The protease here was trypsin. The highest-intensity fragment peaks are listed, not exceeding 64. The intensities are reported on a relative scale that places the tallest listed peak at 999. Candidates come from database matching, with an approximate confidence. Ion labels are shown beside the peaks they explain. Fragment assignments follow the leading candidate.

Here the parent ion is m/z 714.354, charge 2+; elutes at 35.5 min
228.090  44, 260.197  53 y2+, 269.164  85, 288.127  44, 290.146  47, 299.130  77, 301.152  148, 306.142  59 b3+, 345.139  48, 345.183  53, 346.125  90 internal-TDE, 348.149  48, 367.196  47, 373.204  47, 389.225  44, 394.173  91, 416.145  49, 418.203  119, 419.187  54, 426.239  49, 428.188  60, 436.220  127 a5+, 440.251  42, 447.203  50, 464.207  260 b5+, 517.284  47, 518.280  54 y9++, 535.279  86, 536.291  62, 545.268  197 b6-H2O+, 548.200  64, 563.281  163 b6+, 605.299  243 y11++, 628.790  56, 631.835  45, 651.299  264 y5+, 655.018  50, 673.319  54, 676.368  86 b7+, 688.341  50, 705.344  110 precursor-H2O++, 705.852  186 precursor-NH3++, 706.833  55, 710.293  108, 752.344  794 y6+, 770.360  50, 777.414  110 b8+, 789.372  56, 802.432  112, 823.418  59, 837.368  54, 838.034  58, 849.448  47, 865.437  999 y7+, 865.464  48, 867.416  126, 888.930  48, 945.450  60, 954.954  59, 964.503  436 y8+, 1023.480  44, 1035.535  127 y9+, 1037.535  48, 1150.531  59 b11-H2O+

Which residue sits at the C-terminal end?
Lysine, i.e. K.

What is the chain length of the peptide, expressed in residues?
Residue count: 13.

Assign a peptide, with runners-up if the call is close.
FASSAVITDEM[Oxidation]IK (prob. 0.99)

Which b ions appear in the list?
b3, b5, b6, b7 and b8.

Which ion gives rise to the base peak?
The ion y7+ gives the peak at m/z 865.437; it corresponds to the last 7 residues (ITDEMIK), charge 1+.